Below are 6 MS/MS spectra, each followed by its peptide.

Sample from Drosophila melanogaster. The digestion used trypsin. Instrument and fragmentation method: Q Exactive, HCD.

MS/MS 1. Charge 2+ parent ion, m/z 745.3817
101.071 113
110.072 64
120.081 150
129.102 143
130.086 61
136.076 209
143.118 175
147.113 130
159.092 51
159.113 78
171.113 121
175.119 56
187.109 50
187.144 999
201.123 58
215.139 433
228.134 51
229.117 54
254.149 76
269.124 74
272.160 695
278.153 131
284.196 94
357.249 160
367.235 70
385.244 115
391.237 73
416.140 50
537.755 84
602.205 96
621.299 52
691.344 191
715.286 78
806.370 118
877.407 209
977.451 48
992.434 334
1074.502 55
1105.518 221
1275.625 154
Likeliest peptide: TLGLLDADGNEIMK (prob. 0.99)
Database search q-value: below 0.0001; Protein's organism: Drosophila melanogaster
Fragment assignments: 129.102 = y1-H2O; 130.086 = y1-NH3; 143.118 = internal-LG-CO; 147.113 = y1; 171.113 = internal-LG; 187.144 = a2; 201.123 = internal-LD-CO; 215.139 = b2; 229.117 = internal-LD; 254.149 = b3-H2O; 272.160 = b3; 278.153 = y2; 284.196 = internal-LGL; 357.249 = a4; 367.235 = b4-H2O; 385.244 = b4; 391.237 = y3; 416.140 = internal-DGNE; 691.344 = y6; 806.370 = y7; 877.407 = y8; 992.434 = y9; 1105.518 = y10; 1275.625 = y12

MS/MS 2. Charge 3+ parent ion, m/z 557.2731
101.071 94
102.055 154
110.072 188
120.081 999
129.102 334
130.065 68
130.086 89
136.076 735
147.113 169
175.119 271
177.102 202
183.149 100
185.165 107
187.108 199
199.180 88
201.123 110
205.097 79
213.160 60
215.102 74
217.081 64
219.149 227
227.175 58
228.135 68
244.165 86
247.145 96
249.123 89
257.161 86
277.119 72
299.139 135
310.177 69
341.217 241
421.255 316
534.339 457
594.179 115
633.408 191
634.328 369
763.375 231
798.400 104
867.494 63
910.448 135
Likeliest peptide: GKEEDEEGYVLFVR (prob. 0.90)
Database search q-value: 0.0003
Fragment assignments: 102.055 = imm(E); 120.081 = imm(F); 136.076 = imm(Y); 175.119 = y1; 185.165 = internal-VL-CO; 213.160 = internal-VL; 219.149 = internal-FV-CO; 247.145 = internal-FV; 257.161 = y2-NH3; 421.255 = y3; 534.339 = y4; 633.408 = y5

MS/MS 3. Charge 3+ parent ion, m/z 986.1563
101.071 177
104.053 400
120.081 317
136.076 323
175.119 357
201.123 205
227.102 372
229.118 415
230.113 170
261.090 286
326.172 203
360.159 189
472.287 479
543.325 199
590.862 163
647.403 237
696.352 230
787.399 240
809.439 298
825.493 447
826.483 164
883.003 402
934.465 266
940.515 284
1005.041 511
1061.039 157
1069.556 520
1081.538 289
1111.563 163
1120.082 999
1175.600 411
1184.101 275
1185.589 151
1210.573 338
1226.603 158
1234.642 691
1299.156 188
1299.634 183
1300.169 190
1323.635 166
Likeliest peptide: LDMETQTEEDDLNEIRNEVLAPLLR (prob. 0.99)
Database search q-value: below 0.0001; Protein's organism: Drosophila melanogaster
Fragment assignments: 101.071 = imm(Q); 104.053 = imm(M); 175.119 = y1; 201.123 = a2; 229.118 = b2; 230.113 = internal-TQ; 261.090 = internal-ME; 360.159 = b3; 590.862 = y10 2+; 647.403 = y11 2+; 825.493 = y14 2+; 883.003 = y15 2+; 940.515 = y16 2+; 1005.041 = y17 2+; 1061.039 = y18-NH3 2+; 1069.556 = y18 2+; 1111.563 = y19-NH3 2+; 1120.082 = y19 2+; 1175.600 = y20-NH3 2+; 1184.101 = y20 2+; 1234.642 = y21 2+; 1299.156 = y22 2+

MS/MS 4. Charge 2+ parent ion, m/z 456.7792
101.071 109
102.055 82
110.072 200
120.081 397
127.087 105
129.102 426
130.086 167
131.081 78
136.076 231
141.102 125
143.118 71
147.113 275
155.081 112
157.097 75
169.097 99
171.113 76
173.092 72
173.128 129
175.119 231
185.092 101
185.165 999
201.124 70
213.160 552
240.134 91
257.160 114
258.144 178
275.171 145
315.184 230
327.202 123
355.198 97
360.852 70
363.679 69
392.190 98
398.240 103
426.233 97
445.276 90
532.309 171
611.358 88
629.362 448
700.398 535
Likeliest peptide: LVAPSGIQK (prob. 0.99)
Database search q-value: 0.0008
Fragment assignments: 101.071 = imm(Q); 129.102 = y1-H2O; 130.086 = y1-NH3; 141.102 = internal-AP-CO; 143.118 = internal-VA-CO; 147.113 = y1; 157.097 = internal-PS-CO; 169.097 = internal-AP; 171.113 = internal-VA; 185.092 = internal-PS; 185.165 = a2; 213.160 = b2; 257.160 = y2-H2O; 258.144 = y2-NH3; 275.171 = y2; 315.184 = y6 2+; 355.198 = internal-VAPS; 445.276 = y4; 532.309 = y5; 629.362 = y6; 700.398 = y7

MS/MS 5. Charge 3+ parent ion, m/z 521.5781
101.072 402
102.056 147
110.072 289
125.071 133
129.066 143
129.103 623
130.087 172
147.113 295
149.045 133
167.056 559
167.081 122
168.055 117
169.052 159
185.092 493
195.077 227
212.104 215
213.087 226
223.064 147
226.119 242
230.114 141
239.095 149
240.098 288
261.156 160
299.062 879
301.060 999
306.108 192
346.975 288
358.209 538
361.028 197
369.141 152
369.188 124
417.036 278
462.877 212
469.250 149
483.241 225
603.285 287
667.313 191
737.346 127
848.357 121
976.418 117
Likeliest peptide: DPQQELDNHQPNK (prob. 0.99)
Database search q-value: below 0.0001; Protein's organism: Drosophila melanogaster
Fragment assignments: 101.072 = imm(Q); 102.056 = imm(E); 110.072 = imm(H); 129.103 = y1-H2O; 130.087 = y1-NH3; 147.113 = y1; 185.092 = a2; 195.077 = b2-H2O; 213.087 = b2; 261.156 = y2; 358.209 = y3; 369.188 = y6 2+; 483.241 = y8 2+; 603.285 = y10-NH3 2+; 667.313 = y11-NH3 2+

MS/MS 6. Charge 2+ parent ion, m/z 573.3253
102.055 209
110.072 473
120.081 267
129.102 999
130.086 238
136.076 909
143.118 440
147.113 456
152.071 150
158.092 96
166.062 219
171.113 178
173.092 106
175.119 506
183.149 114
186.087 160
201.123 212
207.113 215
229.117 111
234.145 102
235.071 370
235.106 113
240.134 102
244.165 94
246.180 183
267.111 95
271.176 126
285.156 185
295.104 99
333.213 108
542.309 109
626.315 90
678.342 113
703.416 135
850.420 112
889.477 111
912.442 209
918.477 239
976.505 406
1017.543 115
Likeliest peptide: KVEELVDSVK (prob. 0.90)
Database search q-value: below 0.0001; Protein's organism: Drosophila melanogaster
Fragment assignments: 102.055 = imm(E); 129.102 = y1-H2O; 130.086 = y1-NH3; 147.113 = y1; 246.180 = y2; 333.213 = y3; 918.477 = y8; 1017.543 = y9